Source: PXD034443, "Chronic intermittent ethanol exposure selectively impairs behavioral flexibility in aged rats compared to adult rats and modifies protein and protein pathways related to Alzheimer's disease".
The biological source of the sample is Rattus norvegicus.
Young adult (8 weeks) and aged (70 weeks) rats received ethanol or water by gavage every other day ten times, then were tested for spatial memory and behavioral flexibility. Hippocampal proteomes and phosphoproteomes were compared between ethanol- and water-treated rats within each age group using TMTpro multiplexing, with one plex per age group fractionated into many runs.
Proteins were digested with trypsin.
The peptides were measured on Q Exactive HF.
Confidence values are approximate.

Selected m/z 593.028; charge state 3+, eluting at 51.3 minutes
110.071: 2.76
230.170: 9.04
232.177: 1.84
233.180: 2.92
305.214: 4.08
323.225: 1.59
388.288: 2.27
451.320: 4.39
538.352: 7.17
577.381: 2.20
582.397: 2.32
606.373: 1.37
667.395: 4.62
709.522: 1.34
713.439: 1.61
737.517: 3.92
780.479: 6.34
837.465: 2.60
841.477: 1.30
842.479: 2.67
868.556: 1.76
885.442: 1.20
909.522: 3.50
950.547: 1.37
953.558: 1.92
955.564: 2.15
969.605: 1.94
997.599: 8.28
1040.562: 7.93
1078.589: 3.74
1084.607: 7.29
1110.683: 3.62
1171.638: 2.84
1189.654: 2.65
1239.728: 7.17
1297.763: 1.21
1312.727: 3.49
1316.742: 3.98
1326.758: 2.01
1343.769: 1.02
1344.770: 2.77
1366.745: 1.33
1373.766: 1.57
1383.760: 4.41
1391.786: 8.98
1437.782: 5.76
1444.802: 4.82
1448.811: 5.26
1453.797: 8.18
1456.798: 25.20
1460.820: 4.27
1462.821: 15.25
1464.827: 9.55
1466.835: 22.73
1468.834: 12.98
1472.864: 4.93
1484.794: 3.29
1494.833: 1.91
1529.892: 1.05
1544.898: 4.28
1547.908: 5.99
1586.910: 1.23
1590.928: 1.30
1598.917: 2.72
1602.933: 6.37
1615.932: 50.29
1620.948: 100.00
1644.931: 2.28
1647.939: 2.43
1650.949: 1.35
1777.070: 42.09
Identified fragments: {"305.214": "whole tag", "451.320": "y1", "538.352": "y2", "667.395": "y3", "709.522": "a1", "737.517": "b1", "780.479": "y4", "868.556": "b2", "909.522": "y5", "969.605": "a3", "997.599": "b3", "1040.562": "y6", "1110.683": "b4", "1239.728": "b5", "1326.758": "b6", "1777.070": "prec"}
Candidate: (tmtpro)-K(tmtpro)MELESK(tmtpro)
P(correct): 90%
Mods: a TMTpro tag on the N-terminus, a TMTpro tag on K1 and a TMTpro tag on K7
Explained intensity: 22%
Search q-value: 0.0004
From protein: Ryanodine receptor 2 (Ryr2, B0LPN4)
Protein positions: 2849-2855
Observed mass: 1776.062 Da